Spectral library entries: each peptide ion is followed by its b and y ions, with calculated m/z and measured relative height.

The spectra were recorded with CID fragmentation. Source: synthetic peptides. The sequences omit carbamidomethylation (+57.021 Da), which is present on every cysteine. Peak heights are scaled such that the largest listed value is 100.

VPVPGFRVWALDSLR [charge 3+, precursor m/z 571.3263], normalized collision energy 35
1) 708.891|100 (y12++)
2) 758.425|10 (y13++)
3) 806.952|8 (y14++)
4) 197.128|4 (b2+)
5) 296.197|3 (b3+)
6) 375.235|2 (y3+)
7) 660.365|1 (y11++)
8) 669.372|1 (b12++)
9) 490.262|1 (y4+)
10) 603.346|1 (y5+)
11) 631.854|1 (y10++)
12) 674.383|1 (y6+)
13) 519.798|1 (b9++)
14) 555.316|1 (b10++)
15) 558.320|1 (y9++)
16) 860.462|1 (y7+)
17) 450.271|1 (b5+)
18) 426.758|1 (b8++)
19) 393.250|1 (b4+)
20) 377.224|1 (b7++)
21) 611.858|1 (b11++)
22) 769.430|1 (b14++)
23) 959.531|1 (y8+)
24) 302.177|1 (y5++)
25) 712.888|1 (b13++)
26) 175.119|1 (y1+)
27) 480.269|1 (y8++)
28) 430.735|1 (y7++)
29) 852.509|1 (b8+)
30) 597.340|1 (b6+)
31) 288.203|1 (y2+)
32) 337.695|1 (y6++)
33) 753.441|1 (b7+)
34) 1038.588|1 (b9+)
35) 1109.625|1 (b10+)
36) 245.635|1 (y4++)

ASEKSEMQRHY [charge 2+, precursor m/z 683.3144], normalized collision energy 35
1) 592.777|100 (b10++)
2) 950.415|57 (y7+)
3) 539.759|27 (y8++)
4) 734.340|22 (y5+)
5) 604.280|21 (y9++)
6) 863.383|16 (y6+)
7) 1047.489|16 (b9+)
8) 475.241|15 (y3+)
9) 603.300|14 (y4+)
10) 319.140|11 (y2+)
11) 647.796|9 (y10++)
12) 632.289|7 (b6+)
13) 503.246|4 (b5+)
14) 1078.510|4 (y8+)
15) 416.214|4 (b4+)
16) 763.329|4 (b7+)
17) 891.388|3 (b8+)
18) 524.248|3 (b9++)
19) 1207.552|1 (y9+)
20) 1184.548|1 (b10+)
21) 288.119|1 (b3+)
22) 367.674|1 (y5++)
23) 252.127|1 (b5++)
24) 432.195|1 (y6++)

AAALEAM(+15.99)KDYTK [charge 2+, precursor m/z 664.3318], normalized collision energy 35
1) 593.295|100 (y10++)
2) 411.224|84 (y3+)
3) 917.440|82 (b9+)
4) 872.418|77 (y7+)
5) 1001.461|65 (y8+)
6) 557.776|65 (y9++)
7) 526.251|49 (y4+)
8) 654.346|33 (y5+)
9) 214.119|27 (b3+)
10) 801.381|26 (y6+)
11) 628.813|26 (y11++)
12) 1080.503|24 (b10+)
13) 1181.551|22 (b11+)
14) 527.282|22 (b6+)
15) 248.160|18 (y2+)
16) 802.413|17 (b8+)
17) 327.203|15 (b4+)
18) 456.245|14 (b5+)
19) 501.234|13 (y8++)
20) 1114.545|12 (y9+)
21) 591.279|10 (b11++)
22) 674.318|9 (b7+)
23) 1185.582|6 (y10+)
24) 436.713|4 (y7++)
25) 459.223|3 (b9++)
26) 401.194|2 (y6++)
27) 540.755|1 (b10++)
28) 401.710|1 (b8++)
29) 1256.619|1 (y11+)

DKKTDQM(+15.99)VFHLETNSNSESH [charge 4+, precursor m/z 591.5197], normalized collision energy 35
1) 573.226|100 (y5+)
2) 496.910|65 (b12+++)
3) 623.798|58 (b10++)
4) 459.183|40 (y4+)
5) 852.406|32 (b14++)
6) 707.316|29 (y18+++)
7) 707.657|29 (b18+++)
8) 660.258|28 (y6+)
9) 795.385|25 (b13++)
10) 549.907|22 (y14+++)
11) 744.861|22 (b12++)
12) 680.340|20 (b11++)
13) 875.349|18 (y8+)
14) 736.667|17 (b19+++)
15) 895.923|17 (b15++)
16) 530.592|17 (b13+++)
17) 243.109|14 (y2+)
18) 774.301|11 (y7+)
19) 453.896|10 (b11+++)
20) 635.632|10 (b16+++)
21) 750.839|9 (y13++)
22) 664.618|8 (y17+++)
23) 664.642|8 (b17+++)
24) 416.201|8 (b10+++)
25) 473.272|8 (b4+)
26) 824.357|7 (y14++)
27) 1004.392|6 (y9+)
28) 481.734|6 (b8++)
29) 372.151|6 (y3+)
30) 372.224|6 (b3+)
31) 432.200|6 (b7++)
32) 952.944|6 (b16++)
33) 294.653|6 (b5++)
34) 863.393|5 (b7+)
35) 244.129|5 (b2+)
36) 330.633|5 (y6++)
37) 321.492|5 (b8+++)
38) 438.178|5 (y8++)
39) 716.357|4 (b6+)
40) 888.386|4 (y15++)
41) 467.872|4 (y12+++)
42) 230.095|4 (y4++)
43) 597.617|3 (b15+++)
44) 1060.981|2 (b18++)
45) 287.117|2 (y5++)
46) 962.461|1 (b8+)
47) 1109.530|1 (b9+)
48) 288.469|1 (b7+++)
49) 196.771|1 (b5+++)
50) 237.140|1 (b4++)
51) 1117.476|1 (y10+)
52) 239.457|1 (b6+++)
53) 1246.589|1 (b10+)
54) 1104.497|1 (b19++)
55) 1401.603|1 (y12+)
56) 1060.471|1 (y18++)
57) 1359.673|1 (b11+)